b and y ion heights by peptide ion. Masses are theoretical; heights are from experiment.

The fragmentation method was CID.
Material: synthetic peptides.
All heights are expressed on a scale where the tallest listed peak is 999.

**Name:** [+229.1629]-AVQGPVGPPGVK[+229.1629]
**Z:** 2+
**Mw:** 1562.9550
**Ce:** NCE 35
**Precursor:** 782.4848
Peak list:
1. 301.207|290 (b1)
2. 376.276|450 (y1)
3. 392.250|20 (y6++)
4. 400.276|430 (b2)
5. 475.344|80 (y2)
6. 490.311|40 (y8++)
7. 518.821|60 (y9++)
8. 528.334|729 (b3)
9. 532.366|140 (y3)
10. 585.356|529 (b4)
11. 629.418|460 (y4)
12. 632.385|40 (y11++)
13. 682.409|100 (b5)
14. 726.471|999 (y5)
15. 783.493|20 (y6)
16. 838.498|839 (b7)
17. 882.561|70 (y7)
18. 935.551|70 (b8)
19. 979.614|509 (y8)
20. 1036.635|819 (y9)
21. 1089.625|50 (b10)
22. 1164.694|230 (y10)
23. 1188.694|310 (b11)
24. 1263.762|160 (y11)
//

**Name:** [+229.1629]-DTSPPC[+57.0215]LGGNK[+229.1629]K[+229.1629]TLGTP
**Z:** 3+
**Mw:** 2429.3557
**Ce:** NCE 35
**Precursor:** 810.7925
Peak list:
1. 345.197|50 (b1)
2. 446.245|30 (b2)
3. 533.277|80 (b3)
4. 601.897|10 (y7++)
5. 630.330|10 (b4)
6. 658.919|20 (y8++)
7. 687.429|20 (y9++)
8. 715.940|30 (y10++)
9. 772.482|999 (y11++)
10. 793.424|30 (b11++)
11. 845.529|20 (y6)
12. 887.413|20 (b6)
13. 901.024|40 (y13++)
14. 949.550|180 (y14++)
15. 972.053|40 (b12++)
16. 993.066|40 (y15++)
17. 1000.497|40 (b7)
18. 1022.577|10 (b13++)
19. 1043.590|80 (y16++)
20. 1057.519|40 (b8)
21. 1079.119|50 (b14++)
22. 1107.630|10 (b15++)
23. 1114.540|20 (b9)
24. 1430.873|10 (y10)
//

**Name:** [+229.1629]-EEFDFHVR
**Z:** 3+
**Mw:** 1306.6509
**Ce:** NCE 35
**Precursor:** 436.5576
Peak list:
1. 175.119|60 (y1)
2. 206.127|290 (y3++)
3. 274.187|240 (y2)
4. 279.661|999 (y4++)
5. 337.174|70 (y5++)
6. 359.213|30 (b1)
7. 411.246|569 (y3)
8. 475.230|10 (y7++)
9. 488.255|260 (b2)
10. 517.743|100 (b6++)
11. 558.315|140 (y4)
12. 567.277|30 (b7++)
13. 635.324|70 (b3)
14. 673.342|70 (y5)
15. 750.351|569 (b4)
16. 897.419|90 (b5)
//

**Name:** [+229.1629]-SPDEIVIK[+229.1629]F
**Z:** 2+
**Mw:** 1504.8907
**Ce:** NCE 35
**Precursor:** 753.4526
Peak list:
1. 317.202|270 (b1)
2. 489.315|10 (y6++)
3. 523.344|340 (y2)
4. 529.282|789 (b3)
5. 595.355|10 (y8++)
6. 636.428|300 (y3)
7. 658.325|280 (b4)
8. 670.913|999 (b8++)
9. 735.497|310 (y4)
10. 771.409|200 (b5)
11. 848.581|220 (y5)
12. 870.477|270 (b6)
13. 977.623|729 (y6)
14. 983.561|220 (b7)
15. 1092.650|40 (y7)
16. 1189.703|689 (y8)
//

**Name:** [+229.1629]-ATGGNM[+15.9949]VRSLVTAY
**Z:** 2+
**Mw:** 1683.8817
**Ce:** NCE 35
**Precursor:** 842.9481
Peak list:
1. 253.118|10 (y2)
2. 301.207|125 (b1)
3. 354.166|21 (y3)
4. 402.255|94 (b2)
5. 453.234|21 (y4)
6. 459.276|62 (b3)
7. 516.298|83 (b4)
8. 528.281|42 (y9++)
9. 560.293|42 (b9++)
10. 585.303|73 (y10++)
11. 613.814|42 (y11++)
12. 616.835|260 (b10++)
13. 630.341|125 (b5)
14. 642.324|10 (y12++)
15. 653.350|52 (y6)
16. 666.369|541 (b11++)
17. 692.848|31 (y13++)
18. 716.893|593 (b12++)
19. 752.411|999 (b13++)
20. 777.376|156 (b6)
21. 809.452|114 (y7)
22. 876.445|62 (b7)
23. 908.520|73 (y8)
24. 1032.546|42 (b8)
25. 1055.555|31 (y9)
26. 1119.578|21 (b9)
27. 1169.598|31 (y10)
28. 1226.620|52 (y11)
29. 1232.662|21 (b10)
30. 1283.641|125 (y12)
31. 1331.730|73 (b11)
32. 1384.689|166 (y13)
//

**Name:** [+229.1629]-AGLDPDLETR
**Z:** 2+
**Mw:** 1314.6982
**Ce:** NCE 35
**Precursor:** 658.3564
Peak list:
1. 276.167|130 (y2)
2. 301.207|20 (b1)
3. 358.229|10 (b2)
4. 471.313|20 (b3)
5. 518.293|330 (y4)
6. 586.340|999 (b4)
7. 730.373|889 (y6)
8. 798.419|250 (b6)
9. 845.400|10 (y7)
10. 911.504|20 (b7)
11. 1015.505|20 (y9)
12. 1040.546|150 (b8)
13. 1141.594|10 (b9)
//

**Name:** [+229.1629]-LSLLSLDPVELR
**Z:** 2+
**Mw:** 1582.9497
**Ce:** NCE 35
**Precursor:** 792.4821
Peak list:
1. 288.203|70 (y2)
2. 343.254|30 (b1)
3. 430.286|30 (b2)
4. 543.370|60 (b3)
5. 613.367|999 (y5)
6. 656.454|80 (b4)
7. 728.394|20 (y6)
8. 743.486|40 (b5)
9. 841.478|20 (y7)
10. 856.570|30 (b6)
11. 928.510|50 (y8)
12. 971.597|869 (b7)
13. 1041.594|40 (y9)
14. 1154.678|10 (y10)
15. 1167.719|10 (b9)
16. 1241.710|50 (y11)
17. 1296.761|60 (b10)
18. 1409.845|10 (b11)
//